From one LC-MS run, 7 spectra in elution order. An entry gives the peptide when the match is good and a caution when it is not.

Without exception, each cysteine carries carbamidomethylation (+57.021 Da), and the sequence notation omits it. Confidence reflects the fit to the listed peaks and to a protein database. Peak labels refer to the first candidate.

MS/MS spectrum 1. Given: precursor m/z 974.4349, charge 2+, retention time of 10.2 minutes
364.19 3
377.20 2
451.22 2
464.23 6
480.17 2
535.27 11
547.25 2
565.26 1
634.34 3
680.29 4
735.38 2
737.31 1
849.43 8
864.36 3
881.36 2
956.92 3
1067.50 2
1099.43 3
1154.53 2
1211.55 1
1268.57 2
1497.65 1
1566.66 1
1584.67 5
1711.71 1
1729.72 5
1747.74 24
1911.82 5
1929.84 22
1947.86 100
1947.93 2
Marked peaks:
* 377.20 = y3 +TEK
* 464.23 = y4 +S
* 535.27 = y5 +A
* 634.34 = y6 +V
* 735.38 = y7 +T
* 849.43 = y8 +N
* 1067.50 = y9 +W[Dioxidation]
* 1154.53 = y10 +S
* 1211.55 = y11 +G
* 1268.57 = y12 +G
* 1497.65 = y14 +ND
* 1584.67 = y15 +S
* 1747.74 = y16 +Y
* 364.19 = b3 +TVY
* 451.22 = b4 +S
* 565.26 = b5 +N
* 680.29 = b6 +D
* 737.31 = b7 +G
* 881.36 = b9 +GS
* 1099.43 = b10 +W[Dioxidation]
* 1566.66 = y15-H2O
* 1729.72 = y16-H2O
* 547.25 = b5-H2O
* 1947.86 = prec
* 480.17 = int. YSND
Interpretation: TVYSNDGGSW[Dioxidation]NTVASTEK
Assignment confidence: probable, 90%
Calculated monoisotopic mass: 1946.8494 Da
From protein: Outer membrane autotransporter barrel domain protein (Amuc_0687, B2UPY9)
Organism: Akkermansia muciniphila
Precursor neutral mass: 1946.855 Da

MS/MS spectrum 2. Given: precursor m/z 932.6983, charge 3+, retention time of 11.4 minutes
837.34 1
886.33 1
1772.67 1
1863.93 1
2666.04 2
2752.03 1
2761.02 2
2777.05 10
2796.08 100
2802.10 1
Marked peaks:
* 837.34 = y7
* 2796.08 = prec
Interpretation: MQDNQTELETTAAANDTSCSCPSAR with a calcium ion in place of two protons (+37.947 Da) (unlocalised)
Assignment confidence: uncertain, 40%
Precursor neutral mass: 2795.073 Da

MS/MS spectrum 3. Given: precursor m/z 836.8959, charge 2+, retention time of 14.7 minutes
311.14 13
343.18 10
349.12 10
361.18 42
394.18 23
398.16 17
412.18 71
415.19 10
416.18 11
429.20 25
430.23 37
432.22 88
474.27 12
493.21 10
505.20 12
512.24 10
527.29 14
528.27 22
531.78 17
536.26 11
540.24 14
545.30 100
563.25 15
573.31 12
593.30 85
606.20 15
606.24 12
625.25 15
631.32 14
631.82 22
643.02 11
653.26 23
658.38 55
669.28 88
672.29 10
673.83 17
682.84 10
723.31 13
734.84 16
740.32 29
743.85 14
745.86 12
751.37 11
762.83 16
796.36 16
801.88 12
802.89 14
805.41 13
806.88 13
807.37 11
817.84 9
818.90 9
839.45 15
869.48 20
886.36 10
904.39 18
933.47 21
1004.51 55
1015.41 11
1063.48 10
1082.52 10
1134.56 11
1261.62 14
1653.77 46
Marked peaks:
* 361.18 = y3 +EGR
* 432.22 = y4 +A
* 545.30 = y5 +L
* 658.38 = y6 +L
* 933.47 = y8 +M[Oxidation]Q
* 1004.51 = y9 +A
* 1261.62 = y11 +QE
* 631.32 = y11++
* 745.86 = y13++ +QT
* 311.14 = b3 +[Glu->pyro-Glu]-EAQ
* 412.18 = b4 +T
* 540.24 = b5 +Q
* 669.28 = b6 +E
* 740.32 = b7 +A
* 1015.41 = b9 +M[Oxidation]Q
* 343.18 = y3-H2O
* 415.19 = y4-NH3
* 527.29 = y5-H2O
* 528.27 = y5-NH3
* 869.48 = y8-CH4SO
* 512.24 = a5
Interpretation: [Glu->pyro-Glu]-EAQTQEAM[Oxidation]QLLAEGR
Assignment confidence: favoured, 75%
Precursor neutral mass: 1671.777 Da

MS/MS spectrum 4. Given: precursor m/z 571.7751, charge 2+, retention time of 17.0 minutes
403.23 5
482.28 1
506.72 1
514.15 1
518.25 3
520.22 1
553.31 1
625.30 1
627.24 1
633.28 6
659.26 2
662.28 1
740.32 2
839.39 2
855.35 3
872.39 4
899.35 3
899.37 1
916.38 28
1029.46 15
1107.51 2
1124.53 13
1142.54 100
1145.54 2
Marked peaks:
* 403.23 = y3 +VER
* 518.25 = y4 +D
* 633.28 = y5 +D
* 916.38 = y7 +N[Ammonia-loss]W
* 1029.46 = y8 +I
* 625.30 = b5
* 740.32 = b6 +D
* 839.39 = b7 +V
* 899.35 = y7-NH3
* 506.72 = y8-NH3++
* 1142.54 = prec
* 514.15 = int. N[Ammonia-loss]WDD
Interpretation: LIN[Ammonia-loss]WDDVER
Assignment confidence: favoured, 75%
Precursor neutral mass: 1141.536 Da

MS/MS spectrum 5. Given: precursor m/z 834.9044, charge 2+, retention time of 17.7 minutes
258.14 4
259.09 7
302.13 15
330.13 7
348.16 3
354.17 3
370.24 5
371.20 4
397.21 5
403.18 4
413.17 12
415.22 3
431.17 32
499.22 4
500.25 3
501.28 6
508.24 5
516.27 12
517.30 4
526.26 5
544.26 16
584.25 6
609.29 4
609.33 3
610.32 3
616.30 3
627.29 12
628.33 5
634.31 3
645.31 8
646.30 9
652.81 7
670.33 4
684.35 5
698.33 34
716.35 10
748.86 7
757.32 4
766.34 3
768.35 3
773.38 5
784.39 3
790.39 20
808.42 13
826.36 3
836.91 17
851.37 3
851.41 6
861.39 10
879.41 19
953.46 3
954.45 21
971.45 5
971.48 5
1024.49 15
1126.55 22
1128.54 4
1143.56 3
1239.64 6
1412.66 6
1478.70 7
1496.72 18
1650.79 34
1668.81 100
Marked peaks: no assignments
Interpretation: no reliable match
Precursor neutral mass: 1667.794 Da

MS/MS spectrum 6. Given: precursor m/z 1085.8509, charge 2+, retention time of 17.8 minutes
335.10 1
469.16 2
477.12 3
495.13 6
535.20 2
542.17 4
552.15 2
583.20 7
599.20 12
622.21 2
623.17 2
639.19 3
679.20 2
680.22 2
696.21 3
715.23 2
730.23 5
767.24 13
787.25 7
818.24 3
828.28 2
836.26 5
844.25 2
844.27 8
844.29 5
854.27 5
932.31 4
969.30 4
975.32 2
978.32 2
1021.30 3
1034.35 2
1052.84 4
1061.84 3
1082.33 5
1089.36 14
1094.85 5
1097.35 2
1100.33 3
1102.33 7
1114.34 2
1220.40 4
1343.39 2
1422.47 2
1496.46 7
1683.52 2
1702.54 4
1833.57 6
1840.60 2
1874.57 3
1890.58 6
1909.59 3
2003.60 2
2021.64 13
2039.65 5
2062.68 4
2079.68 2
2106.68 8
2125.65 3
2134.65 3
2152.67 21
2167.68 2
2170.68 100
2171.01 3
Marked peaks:
* 469.16 = y4
* 583.20 = y6 +GG
* 730.23 = y7 +M[Oxidation]
* 844.29 = y9 +GG
* 975.32 = y10 +M
* 1089.36 = y12 +GG
* 1220.40 = y13 +M
* 335.10 = b3 +SCS
* 495.13 = b4 +C
* 552.15 = b5 +G
* 639.19 = b6 +S
* 696.21 = b7 +G
* 767.24 = b8 +A
* 854.27 = b9 +S
* 1082.33 = b11 +D[Dehydrated]M
* 1702.54 = b19
* 1833.57 = b20 +M
* 1890.58 = b21 +G
* 2021.64 = b22 +M
* 477.12 = b4-H2O
* 836.26 = b9-H2O
* 2003.60 = b22-H2O
* 2170.68 = prec
Interpretation: SCSCGSGASD[Dehydrated]MGGMGGM[Oxidation]GGMGMM
Assignment confidence: uncertain, 40%
Competing matches: SCSCGSGAS[Dehydrated]DMGGMGGM[Oxidation]GGMGMM (outside chance, 30%); SCSCGSGASD[Dehydrated]MGGMGGMGGM[Oxidation]GMM (outside chance, 10%); SCSCGSGASD[Dehydrated]MGGM[Oxidation]GGMGGMGMM (outside chance, 5%)
The fragments leave the site open.
From protein: Chaperonin GroEL (groEL, B2UKV8)
Organism: Akkermansia muciniphila
Precursor neutral mass: 2169.687 Da

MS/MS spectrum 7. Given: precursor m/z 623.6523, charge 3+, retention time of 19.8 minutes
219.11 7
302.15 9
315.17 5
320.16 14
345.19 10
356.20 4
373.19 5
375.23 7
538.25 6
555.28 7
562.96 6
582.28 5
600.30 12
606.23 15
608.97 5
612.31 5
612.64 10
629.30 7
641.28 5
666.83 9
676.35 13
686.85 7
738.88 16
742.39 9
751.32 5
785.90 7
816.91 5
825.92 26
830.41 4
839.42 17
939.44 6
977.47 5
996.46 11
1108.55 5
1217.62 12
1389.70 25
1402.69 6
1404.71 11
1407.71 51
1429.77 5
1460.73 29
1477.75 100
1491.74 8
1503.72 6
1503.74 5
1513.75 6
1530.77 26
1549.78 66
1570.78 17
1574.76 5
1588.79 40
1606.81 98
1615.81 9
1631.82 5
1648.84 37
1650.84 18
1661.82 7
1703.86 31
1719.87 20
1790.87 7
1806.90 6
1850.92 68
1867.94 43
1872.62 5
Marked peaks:
* 641.28 = y5
* 939.44 = y9
* 996.46 = y10 +G
* 555.28 = y11++ +L
* 1407.71 = y15
* 1549.78 = y17 +AA
* 1650.84 = y18 +T
* 825.92 = y18++
* 219.11 = b2 +FA
* 320.16 = b3 +T
* 751.32 = y7-H2O
* 1389.70 = y15-H2O
* 1460.73 = y16-H2O
* 816.91 = y18-H2O++
* 1703.86 = y19-H2O
* 302.15 = b3-H2O
* 373.19 = b4-H2O
* 629.30 = b8-H2O
* 742.39 = b9-H2O
* 315.17 = int. ATAA
Interpretation: FATAAGGAILGGIAGNQIDK + an aluminium ion in place of three protons (+23.958 Da) (site open)
Assignment confidence: uncertain, 40%
Precursor neutral mass: 1867.935 Da

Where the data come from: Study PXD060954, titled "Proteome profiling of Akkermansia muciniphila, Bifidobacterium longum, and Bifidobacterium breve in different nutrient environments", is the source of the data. This one is from Akkermansia muciniphila ATCC BAA-835. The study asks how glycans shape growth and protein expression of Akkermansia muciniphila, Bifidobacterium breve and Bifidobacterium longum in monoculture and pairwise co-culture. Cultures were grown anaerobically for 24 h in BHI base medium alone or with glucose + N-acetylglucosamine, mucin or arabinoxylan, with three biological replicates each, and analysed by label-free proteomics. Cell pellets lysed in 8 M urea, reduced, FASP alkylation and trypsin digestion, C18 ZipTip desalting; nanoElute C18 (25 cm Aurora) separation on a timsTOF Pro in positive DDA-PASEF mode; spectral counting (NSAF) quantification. The enzyme used for digestion was trypsin. MS instrument: timsTOF Pro.